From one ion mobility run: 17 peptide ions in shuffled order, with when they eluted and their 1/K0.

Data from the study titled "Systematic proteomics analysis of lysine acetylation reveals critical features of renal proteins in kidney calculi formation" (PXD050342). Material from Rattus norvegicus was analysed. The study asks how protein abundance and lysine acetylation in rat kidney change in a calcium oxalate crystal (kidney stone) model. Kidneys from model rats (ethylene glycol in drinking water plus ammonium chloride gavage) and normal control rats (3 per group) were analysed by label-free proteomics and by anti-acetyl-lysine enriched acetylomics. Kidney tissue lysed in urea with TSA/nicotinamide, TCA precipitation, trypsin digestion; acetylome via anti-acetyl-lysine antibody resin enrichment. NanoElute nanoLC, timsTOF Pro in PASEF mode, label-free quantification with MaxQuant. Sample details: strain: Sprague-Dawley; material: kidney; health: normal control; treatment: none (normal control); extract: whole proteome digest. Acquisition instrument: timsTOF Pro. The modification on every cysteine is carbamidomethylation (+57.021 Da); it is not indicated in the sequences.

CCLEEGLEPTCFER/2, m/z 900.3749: 50.3 min, 1/K0 1.111
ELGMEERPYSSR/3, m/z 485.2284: 19.2 min, 1/K0 0.787
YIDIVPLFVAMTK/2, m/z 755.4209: 84.8 min, 1/K0 1.034
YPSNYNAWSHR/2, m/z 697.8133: 21.7 min, 1/K0 1.000
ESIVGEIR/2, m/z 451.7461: 29.9 min, 1/K0 0.816
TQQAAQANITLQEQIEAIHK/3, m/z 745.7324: 48.7 min, 1/K0 0.981
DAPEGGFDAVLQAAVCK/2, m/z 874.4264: 74.9 min, 1/K0 1.113
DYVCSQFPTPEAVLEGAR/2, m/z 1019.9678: 76.7 min, 1/K0 1.185
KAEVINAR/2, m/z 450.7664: 7.7 min, 1/K0 0.839
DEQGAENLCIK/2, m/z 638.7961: 24.3 min, 1/K0 0.952
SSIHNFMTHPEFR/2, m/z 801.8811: 32.9 min, 1/K0 1.089
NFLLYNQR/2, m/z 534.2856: 59.1 min, 1/K0 0.879
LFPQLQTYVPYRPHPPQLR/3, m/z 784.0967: 63.2 min, 1/K0 0.961
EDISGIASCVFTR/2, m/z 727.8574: 62.9 min, 1/K0 1.026
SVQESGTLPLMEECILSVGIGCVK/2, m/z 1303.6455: 80.9 min, 1/K0 1.357
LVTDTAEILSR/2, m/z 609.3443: 44.3 min, 1/K0 0.949
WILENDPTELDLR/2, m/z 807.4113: 71.8 min, 1/K0 1.075